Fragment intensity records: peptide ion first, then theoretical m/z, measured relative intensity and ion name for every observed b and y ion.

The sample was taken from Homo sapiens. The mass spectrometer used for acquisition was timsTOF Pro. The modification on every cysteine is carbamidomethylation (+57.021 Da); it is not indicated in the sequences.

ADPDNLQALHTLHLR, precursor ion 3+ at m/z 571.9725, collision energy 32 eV
{288.203, 2600} "y2"
{388.730, 7119} "y6 2+"
{425.262, 4480} "y3"
{445.272, 7559} "y7 2+"
{480.791, 5039} "y8 2+"
{538.346, 5879} "y4"
{544.820, 3479} "y9 2+"
{601.362, 7881} "y10 2+"
{626.278, 2561} "b6"
{639.394, 10000} "y5"
{658.383, 4441} "y11 2+"
{715.897, 7998} "y12 2+"
{754.337, 480} "b7"
{764.423, 8760} "y13 2+"
{776.453, 4880} "y6"
{821.937, 4241} "y14 2+"
{889.537, 5078} "y7"
{960.574, 7280} "y8"
{1088.632, 2200} "y9"

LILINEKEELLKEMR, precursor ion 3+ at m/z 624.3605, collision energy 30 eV
{227.175, 6504} "b2"
{340.259, 4355} "b3"
{709.869, 8345} "y11 2+"
{766.411, 8159} "y12 2+"
{822.953, 8223} "y13 2+"
{879.495, 10000} "y14 2+"

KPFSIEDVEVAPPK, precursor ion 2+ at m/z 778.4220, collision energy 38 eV
{226.155, 1842} "b2"
{244.166, 1906} "y2"
{341.218, 10000} "y3"
{373.223, 913} "b3"
{412.255, 1591} "y4"
{511.324, 2441} "y5"
{573.340, 2300} "b5"
{640.366, 1150} "y6"
{702.382, 803} "b6"
{739.435, 1559} "y7"
{817.409, 1118} "b7"
{854.462, 1071} "y8"
{916.477, 1826} "b8"
{983.504, 1354} "y9"
{1045.520, 1669} "b9"
{1096.589, 1559} "y10"
{1144.589, 1497} "b10"
{1183.620, 1685} "y11"
{1215.626, 2441} "b11"
{1330.689, 834} "y12"
{1427.742, 693} "y13"

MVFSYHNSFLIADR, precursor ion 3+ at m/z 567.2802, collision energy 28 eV
{474.267, 5493} "y4"
{536.780, 10000} "y9 2+"
{618.312, 1357} "y10 2+"
{661.828, 1296} "y11 2+"
{735.362, 9878} "y12 2+"
{784.896, 6978} "y13 2+"
{821.452, 2654} "y7"
{935.495, 5122} "y8"
{1072.553, 4075} "y9"

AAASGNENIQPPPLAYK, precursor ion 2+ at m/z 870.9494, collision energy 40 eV
{591.350, 8623} "y5"
{601.258, 10000} "b7"
{688.403, 3044} "y6"
{715.301, 3914} "b8"
{785.456, 6230} "y7"
{828.385, 4421} "b9"
{913.514, 6089} "y8"
{956.443, 3479} "b10"
{1026.598, 4348} "y9"
{1140.641, 4492} "y10"
{1440.748, 2463} "y13"

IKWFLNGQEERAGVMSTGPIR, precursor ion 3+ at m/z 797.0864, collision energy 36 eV
{385.256, 4614} "y3"
{442.277, 4087} "y4"
{459.247, 3894} "y9 2+"
{543.325, 4136} "y5"
{572.816, 10000} "y11 2+"
{701.367, 5146} "b11 2+"
{701.859, 6104} "y13 2+"
{765.888, 7065} "y14 2+"
{851.420, 3511} "y16 2+"
{907.963, 9375} "y17 2+"
{923.967, 5288} "b16 2+"
{1051.528, 3989} "b19 2+"
{1108.070, 1250} "b20 2+"
{1144.625, 4951} "y11"
{1401.727, 3511} "b11"

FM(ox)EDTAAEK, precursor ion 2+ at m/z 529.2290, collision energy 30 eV
{276.155, 6826} "y2"
{347.193, 4087} "y3"
{418.230, 5625} "y4"
{519.277, 4905} "y5"
{634.304, 4663} "y6"
{763.347, 10000} "y7"
{782.303, 8027} "b7"
{910.382, 4087} "y8"

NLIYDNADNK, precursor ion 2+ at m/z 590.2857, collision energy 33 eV
{341.218, 5464} "b3"
{447.220, 2776} "y4"
{561.263, 4009} "y5"
{676.290, 4053} "y6"
{804.389, 2688} "b7"
{839.353, 10000} "y7"
{952.437, 1718} "y8"

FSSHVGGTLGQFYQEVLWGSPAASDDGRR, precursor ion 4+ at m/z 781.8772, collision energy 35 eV
{388.242, 3447} "y3"
{472.731, 7231} "y9 2+"
{503.268, 4858} "y4"
{516.247, 2712} "y10 2+"
{536.265, 5820} "b11 2+"
{544.758, 7119} "y11 2+"
{558.267, 2656} "b5"
{615.289, 3164} "b6"
{637.797, 4519} "y12 2+"
{672.310, 4067} "b7"
{694.339, 10000} "y13 2+"
{705.327, 4067} "y6"
{743.873, 4407} "y14 2+"
{755.360, 5425} "b14 2+"
{773.358, 3052} "b8"
{808.395, 5366} "y15 2+"
{819.881, 7686} "b15 2+"
{872.424, 7515} "y16 2+"
{886.442, 1299} "b9"
{925.957, 4294} "b17 2+"
{943.463, 2769} "b10"
{944.454, 1469} "y9"
{953.956, 4802} "y17 2+"
{1027.490, 5708} "y18 2+"
{1071.522, 4971} "b11"
{1088.508, 3220} "y11"
{1120.030, 5986} "y20 2+"
{1218.590, 3728} "b12"

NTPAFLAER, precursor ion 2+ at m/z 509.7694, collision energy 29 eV
{216.098, 1283} "b2"
{304.162, 1569} "y2"
{375.199, 1212} "y3"
{488.283, 2620} "y4"
{635.351, 3958} "y5"
{706.388, 5938} "y6"
{803.441, 10000} "y7"

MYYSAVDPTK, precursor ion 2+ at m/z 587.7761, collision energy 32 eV
{295.111, 7026} "b2"
{345.213, 9810} "y3"
{460.240, 4050} "y4"
{559.309, 4683} "y5"
{630.346, 5254} "y6"
{717.378, 8164} "y7"
{880.441, 10000} "y8"
{1043.504, 5000} "y9"

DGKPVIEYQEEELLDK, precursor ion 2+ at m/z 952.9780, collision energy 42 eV
{301.151, 4351} "b3"
{497.272, 584} "b5"
{610.356, 4026} "b6"
{875.436, 10000} "y7"
{902.462, 5000} "b8"
{1003.494, 3442} "y8"
{1166.558, 3635} "y9"